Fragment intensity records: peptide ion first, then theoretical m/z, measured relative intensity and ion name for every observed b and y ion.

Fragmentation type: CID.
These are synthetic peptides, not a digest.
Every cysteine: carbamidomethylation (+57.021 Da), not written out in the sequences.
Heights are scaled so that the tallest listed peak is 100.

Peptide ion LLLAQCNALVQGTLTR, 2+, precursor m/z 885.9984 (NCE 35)
276.167 (3.5) [y2]
340.259 (3.6) [b3]
389.251 (11.0) [y3]
411.297 (4.4) [b4]
444.269 (0.1) [y8++]
490.298 (8.7) [y4]
536.809 (0.1) [y10++]
539.355 (7.7) [b5]
547.320 (54.6) [y5]
616.824 (2.0) [y11++]
675.378 (100.0) [y6]
680.854 (8.7) [y12++]
699.386 (5.7) [b6]
716.372 (18.5) [y13++]
772.914 (45.0) [y14++]
774.447 (58.6) [y7]
813.429 (5.0) [b7]
829.456 (2.8) [y15++]
887.531 (0.3) [y8]
958.568 (18.3) [y9]
997.550 (18.3) [b9]
1072.611 (24.4) [y10]
1096.618 (39.0) [b10]
1224.677 (20.3) [b11]
1232.642 (42.5) [y11]
1281.698 (4.0) [b12]
1360.700 (24.1) [y12]
1382.746 (6.2) [b13]
1431.737 (11.9) [y13]
1495.830 (4.1) [b14]
1544.821 (2.1) [y14]
1596.878 (4.0) [b15]

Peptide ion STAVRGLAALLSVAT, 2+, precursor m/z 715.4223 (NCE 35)
260.124 (0.1) [b3]
290.171 (1.5) [y3]
343.203 (0.7) [b7++]
359.193 (8.1) [b4]
377.203 (10.1) [y4]
378.722 (0.1) [b8++]
414.240 (0.4) [b9++]
470.782 (3.3) [b10++]
490.287 (13.0) [y5]
515.294 (5.0) [b5]
527.324 (9.8) [b11++]
536.330 (0.1) [y11++]
570.840 (16.1) [b12++]
572.315 (0.8) [b6]
603.371 (12.2) [y6]
620.375 (50.6) [b13++]
655.893 (100.0) [b14++]
674.408 (7.9) [y7]
685.399 (11.4) [b7]
745.445 (3.9) [y8]
756.436 (14.5) [b8]
827.473 (18.9) [b9]
858.529 (0.2) [y9]
915.551 (2.1) [y10]
940.557 (36.8) [b10]
1053.641 (46.8) [b11]
1071.652 (1.3) [y11]
1140.674 (12.4) [b12]
1170.720 (0.5) [y12]
1239.742 (11.9) [b13]
1241.758 (0.8) [y13]
1310.779 (0.3) [b14]

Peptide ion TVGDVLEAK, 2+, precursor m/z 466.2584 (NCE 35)
147.113 (0.3) [y1]
201.123 (24.6) [b2]
218.150 (2.5) [y2]
258.145 (0.5) [b3]
280.176 (0.1) [y5++]
347.193 (1.7) [y3]
366.200 (0.1) [y7++]
373.172 (1.6) [b4]
415.735 (1.7) [y8++]
460.277 (2.2) [y4]
472.240 (0.5) [b5]
559.345 (2.7) [y5]
585.324 (1.0) [b6]
674.372 (1.6) [y6]
714.367 (1.6) [b7]
731.393 (100.0) [y7]
785.404 (0.3) [b8]
830.462 (0.5) [y8]

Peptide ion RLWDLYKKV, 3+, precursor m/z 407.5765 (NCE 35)
118.086 (1.1) [y1]
228.640 (1.6) [b3++]
246.181 (12.4) [y2]
269.173 (7.6) [y4++]
270.192 (7.8) [b2]
286.153 (1.7) [b4++]
325.715 (93.6) [y5++]
342.695 (1.8) [b5++]
374.276 (33.7) [y3]
383.229 (3.1) [y6++]
424.227 (0.3) [b6++]
456.272 (6.4) [b3]
476.269 (0.7) [y7++]
488.274 (1.4) [b7++]
537.340 (32.3) [y4]
552.322 (42.9) [b8++]
571.299 (100.0) [b4]
650.424 (4.1) [y5]
684.383 (13.7) [b5]
765.451 (1.5) [y6]
847.446 (5.3) [b6]
951.530 (0.5) [y7]
975.541 (6.5) [b7]